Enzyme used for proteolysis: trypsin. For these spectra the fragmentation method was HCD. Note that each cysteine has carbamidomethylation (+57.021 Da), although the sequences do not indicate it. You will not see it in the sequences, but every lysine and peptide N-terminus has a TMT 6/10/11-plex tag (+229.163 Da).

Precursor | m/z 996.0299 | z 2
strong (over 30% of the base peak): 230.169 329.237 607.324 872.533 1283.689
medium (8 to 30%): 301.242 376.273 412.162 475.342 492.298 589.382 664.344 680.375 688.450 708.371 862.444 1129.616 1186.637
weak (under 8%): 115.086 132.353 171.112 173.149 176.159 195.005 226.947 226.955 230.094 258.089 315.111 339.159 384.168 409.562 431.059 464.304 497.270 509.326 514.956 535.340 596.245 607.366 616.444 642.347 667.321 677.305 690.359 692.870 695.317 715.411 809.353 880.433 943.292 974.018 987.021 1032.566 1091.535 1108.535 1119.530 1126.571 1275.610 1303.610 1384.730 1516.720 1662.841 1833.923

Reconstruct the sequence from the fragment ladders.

A neutral mass of 1990.045 Da follows from the precursor at m/z 996.0299 with charge 2+.

From the C-terminus, the y series, with water plus one proton (19.018) as its origin:
y1 376.273: +357.255 = K(+229.16)
y2 475.342: +99.069 = V
y3 589.382: +114.040 = N
y4 688.450: +99.068 = V
y6 872.533: +184.083 = tentatively P + S, order unknown
y7 1032.566: +160.033 = C(+57.02)
y8 1129.616: +97.050 = P
y9 1186.637: +57.021 = G
y10 1283.689: +97.052 = P
y11 1384.730: +101.041 = T
From the end of the y ladder to the whole peptide (MH+): 606.32 = unidentified residues

b fragments, read from the N-terminus, starting with one proton (1.007):
b1 329.237: +328.230 = V with the terminal +229.16
b2 492.298: +163.061 = Y
b3 607.324: +115.026 = D
b4 708.371: +101.047 = T
b6 862.444: +154.073 = tentatively G + P, order unknown
b8 1119.530: +257.086 = tentatively C(+57.02) + P, or E + Q, order unknown
b10 1303.610: +184.080 = tentatively P + S, order unknown
b12 1516.720: +213.110 = tentatively G + R, or N + V, order unknown
MH+ - H2O - last b ion: 456.32 = tentatively K(+229.16) + V, order unknown

These singly charged ions give only part of the sequence: VYDTPGPC[184.080]VNVK.

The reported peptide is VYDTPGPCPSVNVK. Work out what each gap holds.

184.080 Da is PS, whose residues add up to 184.085.
The peptide's calculated mass is 1990.060 Da.

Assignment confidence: near certain, 99%
Peak assignments:
m/z 376.27: y1 +K
m/z 475.34: y2 +V
m/z 589.38: y3 +N
m/z 688.45: y4 +V
m/z 872.53: y6 +PS
m/z 1032.57: y7 +C
m/z 1129.62: y8 +P
m/z 1186.64: y9 +G
m/z 1283.69: y10 +P
m/z 642.35: y10++
m/z 1384.73: y11 +T
m/z 692.87: y11++
m/z 329.24: b1 +V
m/z 492.30: b2 +Y
m/z 607.32: b3 +D
m/z 708.37: b4 +T
m/z 862.44: b6 +PG
m/z 1119.53: b8 +PC
m/z 1303.61: b10 +PS
m/z 1516.72: b12 +VN
m/z 690.36: b4-H2O
m/z 301.24: a1
m/z 464.30: a2
m/z 680.38: a4
m/z 1091.54: a8
m/z 1275.61: a10
m/z 987.02: precursor-H2O++
m/z 230.09: int. PC-CO
m/z 258.09: int. PC
m/z 315.11: int. GPC
m/z 412.16: int. PGPC
m/z 497.27: int. PSVNV
m/z 596.25: int. PGPCPS
m/z 230.17: intact tag